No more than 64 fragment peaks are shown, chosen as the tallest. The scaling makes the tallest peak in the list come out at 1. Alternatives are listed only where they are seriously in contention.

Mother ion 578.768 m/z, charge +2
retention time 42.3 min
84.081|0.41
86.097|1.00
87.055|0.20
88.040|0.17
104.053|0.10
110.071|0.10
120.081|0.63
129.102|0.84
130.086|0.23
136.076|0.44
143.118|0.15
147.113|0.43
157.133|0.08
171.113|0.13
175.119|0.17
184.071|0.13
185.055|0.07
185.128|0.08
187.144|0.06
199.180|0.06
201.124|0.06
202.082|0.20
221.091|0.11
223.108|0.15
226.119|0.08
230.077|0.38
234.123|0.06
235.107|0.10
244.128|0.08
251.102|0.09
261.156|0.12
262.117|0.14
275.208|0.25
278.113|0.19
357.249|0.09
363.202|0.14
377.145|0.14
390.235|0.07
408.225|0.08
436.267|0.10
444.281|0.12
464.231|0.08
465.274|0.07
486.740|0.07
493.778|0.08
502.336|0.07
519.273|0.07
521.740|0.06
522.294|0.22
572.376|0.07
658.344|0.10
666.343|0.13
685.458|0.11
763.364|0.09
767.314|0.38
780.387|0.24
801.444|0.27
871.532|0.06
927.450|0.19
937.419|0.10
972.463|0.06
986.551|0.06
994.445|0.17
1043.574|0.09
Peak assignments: immonium K-NH3 at 84.081, a1 at 87.055, immonium D at 88.040, immonium F at 120.081, y1-H2O at 129.102, y1-NH3 at 130.086, y1 at 147.113, a2 at 202.082, b2 at 230.077, y2 at 275.208, b3 at 377.145, y3 at 390.235, y7++ at 464.231, y4 at 519.273, y8++ at 521.740, y5 at 666.343, y6-NH3 at 763.364, y6 at 780.387, y7 at 927.450
Possible peptides: {"NDFNFEDKK": "confident, 99%"}
Mods: none
Molecular formula: C51H73N13O18
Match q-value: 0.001
From protein: Phosphoglycerate kinase (pgk, A0A1H4L2Y0)
Residues: 5-13
Observed mass: 1155.521 Da
Specificity: one end was not made by the enzyme

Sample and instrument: Organism(s): Maribacter sp. MAR_2009_72. The sample: strain: MAR_2009_72 (DSM 29384); material: cells; medium: HaHa_100V with 0.3 g/L casamino acids; treatment: galactose; dose: 2 g/L; time: harvest at OD600 0.25. For digestion, trypsin was used. Recorded with HCD fragmentation (instrument: Q Exactive HF).